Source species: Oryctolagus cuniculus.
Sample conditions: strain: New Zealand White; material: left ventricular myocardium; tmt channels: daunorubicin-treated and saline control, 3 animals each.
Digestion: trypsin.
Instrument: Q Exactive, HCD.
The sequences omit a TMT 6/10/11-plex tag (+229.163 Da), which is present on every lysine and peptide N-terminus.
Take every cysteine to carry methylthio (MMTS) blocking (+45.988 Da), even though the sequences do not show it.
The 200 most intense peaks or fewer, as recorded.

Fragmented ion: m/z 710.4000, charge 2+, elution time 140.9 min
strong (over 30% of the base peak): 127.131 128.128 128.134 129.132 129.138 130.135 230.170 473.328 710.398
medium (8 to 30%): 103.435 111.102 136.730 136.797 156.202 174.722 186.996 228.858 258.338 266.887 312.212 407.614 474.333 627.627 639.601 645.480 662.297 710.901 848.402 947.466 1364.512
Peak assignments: 128.128: reporter ion, 129.138: reporter ion, 127.131: reporter ion, 128.134: reporter ion, 473.328: y2, 130.135: reporter ion, 129.132: reporter ion, 230.170: intact tag, 710.398: precursor++, 848.402: b6, 710.901: precursor++ isotope, 662.297: b4, 947.466: b7, 474.333: y2 isotope
Plausible peptides:
1. GEMDVSVPK: 90%
Modifications: only the fixed ones
Calculated monoisotopic mass: 1418.7845 Da
Explained intensity: 81%
Backbone bonds with an ion: 3 of 8
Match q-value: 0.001
Observed mass: 1418.785 Da
Order taken from the database: G1-D4, V5-S6, P8-K9